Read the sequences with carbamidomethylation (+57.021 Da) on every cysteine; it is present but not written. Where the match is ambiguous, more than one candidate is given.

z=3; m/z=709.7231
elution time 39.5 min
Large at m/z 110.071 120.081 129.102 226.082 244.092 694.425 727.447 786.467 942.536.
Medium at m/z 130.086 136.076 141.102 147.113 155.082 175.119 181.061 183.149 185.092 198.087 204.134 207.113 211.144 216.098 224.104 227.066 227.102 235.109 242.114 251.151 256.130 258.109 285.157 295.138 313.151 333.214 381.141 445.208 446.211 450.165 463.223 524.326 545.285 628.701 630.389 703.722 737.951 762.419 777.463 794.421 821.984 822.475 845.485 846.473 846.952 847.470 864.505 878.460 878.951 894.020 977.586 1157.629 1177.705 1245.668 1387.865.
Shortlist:
#1 QDPGSAPSPLSLLHPGVAAKGK	99%
Calculated mass: 2126.1484 Da | Precursor error: -0.4 ppm | Matched intensity: 63% | Backbone bonds with an ion: 12 of 21 | Precursor neutral mass: 2126.147 Da | Order not shown by the fragments: Q1-D2, G4-S5, P7-S8, P9-L10, S11-L12, G16-K20
Peak identities:
110.071 → imm(H)
129.102 → y1-H2O
130.086 → y1-NH3
147.113 → y1
155.082 → internal PG
183.149 → internal PL-CO
185.092 → internal PS
204.134 → y2
211.144 → internal PL
216.098 → a2
224.104 → internal PGS-H2O
226.082 → b2-H2O
227.066 → b2-NH3
242.114 → internal PGS
244.092 → b2
251.151 → internal LH
256.130 → internal SAP
313.151 → a3
381.141 → b4-NH3
630.389 → y7
694.425 → y14 2+
703.722 → precursor-H2O 3+
727.447 → y8
777.463 → y16-H2O 2+
786.467 → y16 2+
821.984 → y17 2+
847.470 → y9-NH3
864.505 → y9
894.020 → y19 2+
942.536 → y20 2+
977.586 → y10
1177.705 → y12

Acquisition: Ions fragmented via HCD. These are synthetic peptides, not a digest.